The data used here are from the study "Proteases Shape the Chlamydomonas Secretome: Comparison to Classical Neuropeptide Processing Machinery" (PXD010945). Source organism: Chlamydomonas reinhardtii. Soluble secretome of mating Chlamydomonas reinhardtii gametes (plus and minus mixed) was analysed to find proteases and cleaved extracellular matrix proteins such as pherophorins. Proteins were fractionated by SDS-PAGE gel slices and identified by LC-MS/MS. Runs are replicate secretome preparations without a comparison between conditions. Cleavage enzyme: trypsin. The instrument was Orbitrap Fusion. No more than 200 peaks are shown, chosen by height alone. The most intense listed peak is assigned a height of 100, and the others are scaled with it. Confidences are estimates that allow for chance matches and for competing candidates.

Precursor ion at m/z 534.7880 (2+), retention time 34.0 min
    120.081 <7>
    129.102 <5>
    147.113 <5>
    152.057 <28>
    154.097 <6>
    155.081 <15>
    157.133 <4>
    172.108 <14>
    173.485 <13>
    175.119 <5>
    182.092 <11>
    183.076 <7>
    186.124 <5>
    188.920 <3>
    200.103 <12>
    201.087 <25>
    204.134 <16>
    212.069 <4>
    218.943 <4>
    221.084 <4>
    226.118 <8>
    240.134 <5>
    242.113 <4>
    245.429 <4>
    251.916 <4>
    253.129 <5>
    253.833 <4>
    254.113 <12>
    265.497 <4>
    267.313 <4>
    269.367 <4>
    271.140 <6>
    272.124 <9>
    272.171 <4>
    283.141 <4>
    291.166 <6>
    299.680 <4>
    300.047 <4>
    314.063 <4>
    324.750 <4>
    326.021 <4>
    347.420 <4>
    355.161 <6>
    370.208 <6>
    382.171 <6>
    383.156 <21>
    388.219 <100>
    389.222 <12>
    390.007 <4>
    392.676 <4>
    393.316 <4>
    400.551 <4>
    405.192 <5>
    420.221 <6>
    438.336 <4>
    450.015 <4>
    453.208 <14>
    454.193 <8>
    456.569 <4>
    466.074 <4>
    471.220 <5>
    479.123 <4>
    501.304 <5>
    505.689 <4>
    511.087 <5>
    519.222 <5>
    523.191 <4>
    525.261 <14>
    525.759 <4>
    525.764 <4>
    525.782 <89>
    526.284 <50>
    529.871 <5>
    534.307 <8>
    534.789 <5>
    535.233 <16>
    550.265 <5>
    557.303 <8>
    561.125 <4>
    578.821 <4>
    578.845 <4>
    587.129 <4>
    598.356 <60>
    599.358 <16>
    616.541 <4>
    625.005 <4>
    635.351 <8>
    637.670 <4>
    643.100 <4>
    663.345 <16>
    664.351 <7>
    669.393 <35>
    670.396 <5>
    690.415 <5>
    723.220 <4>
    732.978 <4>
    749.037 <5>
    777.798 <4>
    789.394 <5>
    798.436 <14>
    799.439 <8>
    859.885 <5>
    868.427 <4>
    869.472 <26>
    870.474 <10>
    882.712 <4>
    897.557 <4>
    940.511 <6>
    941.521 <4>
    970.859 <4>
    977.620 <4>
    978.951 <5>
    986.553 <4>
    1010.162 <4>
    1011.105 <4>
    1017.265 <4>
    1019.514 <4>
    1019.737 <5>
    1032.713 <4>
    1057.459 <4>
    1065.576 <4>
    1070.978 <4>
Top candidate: QAAEAPLPSGK
ID confidence: confident
Modified residues: none
Chemical formula: C46H77N13O16
Calculated monoisotopic mass: 1067.5611 Da
Precursor error: +0.3 ppm
Share of listed intensity explained: 62%
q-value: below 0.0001
Source protein: Sucrose phosphatase-like domain-containing protein (CHLRE_36g759647v5, A0A2K3CMV5)
Protein positions: 393-403
Protein's organism: Chlamydomonas reinhardtii
Fragment assignments: 129.102: y1-H2O, 147.113: y1, 172.108: a2, 182.092: b2-H2O, 183.076: b2-NH3, 186.124: y2-H2O, 200.103: b2, 201.087: internal-AE, 204.134: y2, 242.113: internal-PSG, 253.129: b3-H2O, 254.113: b3-NH3, 271.140: b3, 272.124: internal-AAE, 291.166: y3, 299.680: y6 2+, 370.208: y4-H2O, 382.171: b4-H2O, 383.156: b4-NH3, 388.219: y4, 389.222: y4 isotope, 453.208: b5-H2O, 454.193: b5-NH3, 471.220: b5, 501.304: y5, 525.782: precursor-H2O 2+, 526.284: precursor-H2O 2+ isotope, 534.789: precursor 2+, 550.265: b6-H2O, 598.356: y6, 599.358: y6 isotope, 663.345: b7-H2O, 664.351: b7-H2O isotope, 669.393: y7, 670.396: y7 isotope, 798.436: y8, 799.439: y8 isotope, 869.472: y9, 870.474: y9 isotope, 940.511: y10, 941.521: y10 isotope